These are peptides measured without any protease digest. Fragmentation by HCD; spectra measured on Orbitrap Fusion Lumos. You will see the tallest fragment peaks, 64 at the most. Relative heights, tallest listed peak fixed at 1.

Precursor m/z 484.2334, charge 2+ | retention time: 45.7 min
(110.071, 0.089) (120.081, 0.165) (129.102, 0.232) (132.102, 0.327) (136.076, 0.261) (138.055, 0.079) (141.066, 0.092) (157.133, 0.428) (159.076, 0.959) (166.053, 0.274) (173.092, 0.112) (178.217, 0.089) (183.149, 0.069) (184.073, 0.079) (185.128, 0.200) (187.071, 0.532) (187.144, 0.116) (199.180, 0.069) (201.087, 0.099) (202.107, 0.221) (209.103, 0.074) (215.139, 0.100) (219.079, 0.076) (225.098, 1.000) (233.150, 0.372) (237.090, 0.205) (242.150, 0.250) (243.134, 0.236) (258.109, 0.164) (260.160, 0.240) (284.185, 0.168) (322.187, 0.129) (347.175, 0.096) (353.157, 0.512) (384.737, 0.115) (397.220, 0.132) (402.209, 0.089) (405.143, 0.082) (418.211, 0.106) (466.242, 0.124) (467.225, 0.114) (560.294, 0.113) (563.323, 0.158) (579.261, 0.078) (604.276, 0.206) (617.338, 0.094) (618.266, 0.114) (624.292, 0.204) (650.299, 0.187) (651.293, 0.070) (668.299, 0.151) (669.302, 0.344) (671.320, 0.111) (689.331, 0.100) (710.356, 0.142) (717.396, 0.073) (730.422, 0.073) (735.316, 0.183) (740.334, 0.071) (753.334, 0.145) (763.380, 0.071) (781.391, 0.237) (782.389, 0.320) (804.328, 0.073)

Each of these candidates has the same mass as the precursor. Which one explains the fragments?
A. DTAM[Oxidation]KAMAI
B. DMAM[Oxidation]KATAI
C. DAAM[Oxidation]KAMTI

The answer is C. Matched b and y ions by option: 1 for A, 1 for B and 10 for C.

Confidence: confident, 99%
Interpreted peaks: y1 (132.102) | y2 (233.150) | y5 (563.323) | y6 (710.356) | y7 (781.391) | b2 (187.071) | b3 (258.109) | b4 (405.143) | b6 (604.276) | b7 (735.316) | y2-H2O (215.139) | y7-CH4SO (717.396) | y7-H2O (763.380) | b7-CH4SO (671.320) | a2 (159.076) | int(AM[Oxidation]K) (347.175) | int(AAM[Oxidation]K) (418.211)